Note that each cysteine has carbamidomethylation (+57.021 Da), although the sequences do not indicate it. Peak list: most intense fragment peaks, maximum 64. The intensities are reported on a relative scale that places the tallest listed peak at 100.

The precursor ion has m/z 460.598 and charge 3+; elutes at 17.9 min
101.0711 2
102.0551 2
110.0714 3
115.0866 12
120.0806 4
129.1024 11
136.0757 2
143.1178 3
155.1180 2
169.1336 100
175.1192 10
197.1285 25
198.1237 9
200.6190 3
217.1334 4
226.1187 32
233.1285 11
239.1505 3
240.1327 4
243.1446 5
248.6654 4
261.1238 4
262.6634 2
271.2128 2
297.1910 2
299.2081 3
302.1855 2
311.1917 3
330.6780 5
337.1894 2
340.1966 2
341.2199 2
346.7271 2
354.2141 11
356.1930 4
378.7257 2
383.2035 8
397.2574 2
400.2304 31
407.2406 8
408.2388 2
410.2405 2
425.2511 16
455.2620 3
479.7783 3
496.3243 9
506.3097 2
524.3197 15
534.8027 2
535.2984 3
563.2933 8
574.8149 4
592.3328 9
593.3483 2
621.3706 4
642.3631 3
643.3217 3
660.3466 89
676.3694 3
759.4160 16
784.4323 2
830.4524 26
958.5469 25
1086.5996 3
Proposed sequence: PVPQKAVPYPQR (prob. 99%)
Molecular formula: C64H102N18O16 | Monoisotopic mass: 1378.7721 Da | From protein: Beta-casein (CSN2, P02666) | Neutral mass: 1378.772 Da | Specificity: one end was not made by the enzyme
Ions assigned:
101.0711 2 Imm-Q
102.0551 2 none
110.0714 3 none
115.0866 12 none
120.0806 4 none
129.1024 11 none
136.0757 2 Imm-Y
143.1178 3 none
155.1180 2 none
169.1336 100 a2
175.1192 10 y1
197.1285 25 b2
198.1237 9 int(PQ-CO)
200.6190 3 y3²⁺
217.1334 4 none
226.1187 32 int(PQ)
233.1285 11 int(PY-CO)
239.1505 3 none
240.1327 4 none
243.1446 5 none
248.6654 4 none
261.1238 4 int(PY)
262.6634 2 none
271.2128 2 none
297.1910 2 none
299.2081 3 int(KAV)
302.1855 2 b6-H2O²⁺
311.1917 3 b6²⁺
330.6780 5 y5²⁺
337.1894 2 none
340.1966 2 none
341.2199 2 none
346.7271 2 none
354.2141 11 int(PQK)
356.1930 4 none
378.7257 2 none
383.2035 8 y3-NH3
397.2574 2 none
400.2304 31 y3
407.2406 8 none
408.2388 2 none
410.2405 2 none
425.2511 16 int(PQKA)
455.2620 3 none
479.7783 3 y8²⁺
496.3243 9 none
506.3097 2 none
524.3197 15 int(PQKAV)
534.8027 2 none
535.2984 3 y9-NH3²⁺
563.2933 8 y4
574.8149 4 none
592.3328 9 y10²⁺
593.3483 2 none
621.3706 4 b6
642.3631 3 none
643.3217 3 y5-NH3
660.3466 89 y5
676.3694 3 none
759.4160 16 y6
784.4323 2 none
830.4524 26 y7
958.5469 25 y8
1086.5996 3 y9

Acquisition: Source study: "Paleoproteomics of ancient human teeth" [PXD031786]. The origin of the sample is Homo sapiens. Conditions of this sample: material: ancient tooth. Cleaved with trypsin. Note that the instrument was Orbitrap Exploris 480.